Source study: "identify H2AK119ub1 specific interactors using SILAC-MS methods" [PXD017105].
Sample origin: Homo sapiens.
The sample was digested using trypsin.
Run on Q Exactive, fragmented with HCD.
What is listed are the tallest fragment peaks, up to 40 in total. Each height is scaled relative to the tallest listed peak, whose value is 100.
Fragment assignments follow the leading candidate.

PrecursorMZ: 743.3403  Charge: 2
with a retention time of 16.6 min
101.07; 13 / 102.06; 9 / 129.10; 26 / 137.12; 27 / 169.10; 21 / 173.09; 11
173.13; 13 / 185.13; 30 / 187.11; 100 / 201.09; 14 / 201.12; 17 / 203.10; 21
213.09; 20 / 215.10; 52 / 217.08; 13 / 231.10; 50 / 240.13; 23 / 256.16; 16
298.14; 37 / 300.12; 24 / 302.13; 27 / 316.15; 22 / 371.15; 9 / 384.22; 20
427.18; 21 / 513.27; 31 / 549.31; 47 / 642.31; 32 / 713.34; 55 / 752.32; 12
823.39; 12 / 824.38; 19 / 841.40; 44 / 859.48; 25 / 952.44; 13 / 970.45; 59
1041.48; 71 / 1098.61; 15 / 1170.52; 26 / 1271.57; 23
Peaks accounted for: 187.11 is a2, 1041.48 is y9, 970.45 is y8, 713.34 is y6, 215.10 is b2, 231.10 is TE internal, 841.40 is y7, 298.14 is b3-H2O, 642.31 is y5, 513.27 is y4, 185.13 is y1, 302.13 is TEA internal, 1170.52 is y10, 1271.57 is y11, 316.15 is b3, 427.18 is b4-H2O, 203.10 is TE-CO internal, 213.09 is TE-H2O internal, 384.22 is y3, 824.38 is y7-NH3, 201.12 is VT internal, 256.16 is y2, 201.09 is EA internal, 101.07 is Q immonium, 952.44 is y8-H2O, 173.13 is VT-CO internal, 823.39 is y7-H2O, 173.09 is EA-CO internal, 102.06 is E immonium
Possible identities:
#1 DVTEAEQAEEQAR(+10.01) (confidence 0.99)
Mods: a heavy SILAC label on R13
Formula: C52[13C]6H94N14[15N]4O27
Mass error: +2.8 ppm
Intensity explained: 78%
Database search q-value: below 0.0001
Order not fixed by the main ion series: D1-V2